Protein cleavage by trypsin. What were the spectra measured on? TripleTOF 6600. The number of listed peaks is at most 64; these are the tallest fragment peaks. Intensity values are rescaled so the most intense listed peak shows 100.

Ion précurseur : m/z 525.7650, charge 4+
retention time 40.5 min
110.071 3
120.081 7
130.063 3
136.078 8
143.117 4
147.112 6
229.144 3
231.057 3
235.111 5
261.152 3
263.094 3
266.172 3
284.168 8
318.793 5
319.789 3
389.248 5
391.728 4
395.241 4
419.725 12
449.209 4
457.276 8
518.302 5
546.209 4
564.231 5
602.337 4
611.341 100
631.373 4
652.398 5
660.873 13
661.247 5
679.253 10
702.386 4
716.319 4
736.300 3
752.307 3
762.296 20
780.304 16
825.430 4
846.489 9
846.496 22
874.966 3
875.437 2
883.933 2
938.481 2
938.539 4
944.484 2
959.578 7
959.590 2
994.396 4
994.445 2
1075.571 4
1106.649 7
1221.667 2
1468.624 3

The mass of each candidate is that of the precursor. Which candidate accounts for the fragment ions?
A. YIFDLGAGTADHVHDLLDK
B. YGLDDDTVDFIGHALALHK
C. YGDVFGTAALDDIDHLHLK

YGLDDDTVDFIGHALALHK, labeled B. The counts of b and y ions that match are 1 for A, 15 for B and 1 for C.

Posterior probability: 0.99
Assignments:
147.112	y1+
284.168	y2+
395.241	y7++
846.496	y8+
959.578	y9+
1106.649	y10+
1221.667	y11+
611.341	y11++
660.873	y12++
883.933	y16++
449.209	b4+
564.231	b5+
679.253	b6+
780.304	b7+
994.396	b9+
602.337	y11-H2O++
702.386	y13-H2O++
875.437	y16-NH3++
546.209	b5-H2O+
661.247	b6-H2O+
762.296	b7-H2O+
752.307	a7+
110.071	immonium H
120.081	immonium F
136.078	immonium Y